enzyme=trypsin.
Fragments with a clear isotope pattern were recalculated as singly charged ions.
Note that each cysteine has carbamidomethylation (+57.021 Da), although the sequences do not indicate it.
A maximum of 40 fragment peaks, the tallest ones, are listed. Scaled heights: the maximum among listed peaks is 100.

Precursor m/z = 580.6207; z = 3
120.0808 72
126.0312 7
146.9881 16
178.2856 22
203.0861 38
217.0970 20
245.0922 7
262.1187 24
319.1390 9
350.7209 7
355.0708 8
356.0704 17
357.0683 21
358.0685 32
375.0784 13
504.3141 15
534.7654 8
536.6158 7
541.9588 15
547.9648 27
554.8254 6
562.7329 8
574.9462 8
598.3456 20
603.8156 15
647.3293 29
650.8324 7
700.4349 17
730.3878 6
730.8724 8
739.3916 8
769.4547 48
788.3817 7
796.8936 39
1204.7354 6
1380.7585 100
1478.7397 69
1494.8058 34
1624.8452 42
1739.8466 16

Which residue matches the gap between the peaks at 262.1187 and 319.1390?
Difference 57.0203, in line with glycine (G) (residue mass 57.0215).

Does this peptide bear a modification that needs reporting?
The answer is yes: phosphorylation on S9.

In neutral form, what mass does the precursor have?
Mass (neutral) 1738.840 Da, computed as (m/z − 1.00728) × 3.

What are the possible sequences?
FNGQSPNKS[+79.9663]PVTQKK, 0.99

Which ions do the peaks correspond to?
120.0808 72 immonium F
126.0312 7 ?
146.9881 16 ?
178.2856 22 ?
203.0861 38 ?
217.0970 20 ?
245.0922 7 b(2)-NH3
262.1187 24 b(2)
319.1390 9 b(3)
350.7209 7 y(6)²⁺
355.0708 8 ?
356.0704 17 ?
357.0683 21 ?
358.0685 32 ?
375.0784 13 ?
504.3141 15 y(4)
534.7654 8 ?
536.6158 7 ?
541.9588 15 ?
547.9648 27 parent-H3PO4³⁺
554.8254 6 y(10)-H3PO4²⁺
562.7329 8 ?
574.9462 8 parent-NH3³⁺
598.3456 20 y(11)-H3PO4²⁺
603.8156 15 y(10)²⁺
647.3293 29 y(11)²⁺
650.8324 7 ?
700.4349 17 y(6)
730.3878 6 ?
730.8724 8 y(13)-H2O²⁺
739.3916 8 ?
769.4547 48 y(7)-H3PO4
788.3817 7 ?
796.8936 39 y(14)²⁺
1204.7354 6 ?
1380.7585 100 y(13)-H3PO4
1478.7397 69 y(13)
1494.8058 34 y(14)-H3PO4
1624.8452 42 ?
1739.8466 16 parent

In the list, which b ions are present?
b2 and b3.